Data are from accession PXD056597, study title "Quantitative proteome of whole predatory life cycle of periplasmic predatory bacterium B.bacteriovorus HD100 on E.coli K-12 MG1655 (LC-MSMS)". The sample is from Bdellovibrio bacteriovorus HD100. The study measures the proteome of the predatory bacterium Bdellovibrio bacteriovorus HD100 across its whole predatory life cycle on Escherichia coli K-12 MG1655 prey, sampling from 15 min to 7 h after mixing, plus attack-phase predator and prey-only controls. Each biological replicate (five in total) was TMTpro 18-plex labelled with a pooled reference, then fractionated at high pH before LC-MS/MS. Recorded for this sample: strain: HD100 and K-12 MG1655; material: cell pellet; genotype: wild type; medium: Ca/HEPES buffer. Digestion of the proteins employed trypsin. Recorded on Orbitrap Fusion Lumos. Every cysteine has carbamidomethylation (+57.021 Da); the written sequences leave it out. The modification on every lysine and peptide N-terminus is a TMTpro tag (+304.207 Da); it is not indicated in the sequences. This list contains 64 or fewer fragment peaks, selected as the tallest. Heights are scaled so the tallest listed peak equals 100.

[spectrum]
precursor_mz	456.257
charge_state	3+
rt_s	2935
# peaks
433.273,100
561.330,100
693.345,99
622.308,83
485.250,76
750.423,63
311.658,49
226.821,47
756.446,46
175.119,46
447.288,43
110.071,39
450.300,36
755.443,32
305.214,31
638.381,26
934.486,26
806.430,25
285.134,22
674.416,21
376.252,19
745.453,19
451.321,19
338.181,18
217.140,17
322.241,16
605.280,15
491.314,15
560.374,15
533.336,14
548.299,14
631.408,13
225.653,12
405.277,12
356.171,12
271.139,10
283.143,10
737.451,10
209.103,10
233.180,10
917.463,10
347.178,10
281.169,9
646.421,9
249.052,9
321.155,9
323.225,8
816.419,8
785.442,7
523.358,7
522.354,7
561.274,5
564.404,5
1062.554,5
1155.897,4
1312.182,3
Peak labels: y1 (175.119) | y2 (338.181) | y3 (485.250) | y4 (622.308) | y4 2+ (311.658) | y5 (693.345) | y5 2+ (347.178) | y6 (806.430) | y7 (934.486) | b1 (433.273) | b2 (561.330) | b3 (674.416) | b4 (745.453) | y2-NH3 (321.155) | y4-NH3 (605.280) | y7-NH3 (917.463) | a1 (405.277) | a2 (533.336) | a3 (646.421) | internal AH (209.103) | internal HF (285.134) | internal AHF (356.171) | imm. H (110.071) | cleaved tag (305.214)
Sequence: QQLAHFYR (0.99)
Elemental formula: C57[13C]7H96N16[15N]2O15
Calculated monoisotopic mass: 1365.7478 Da
Matched intensity: 61%
Bonds covered: 7 of 7
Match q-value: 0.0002
Taxon: Bdellovibrio bacteriovorus
Precursor neutral mass: 1365.749 Da
Order taken from the database: none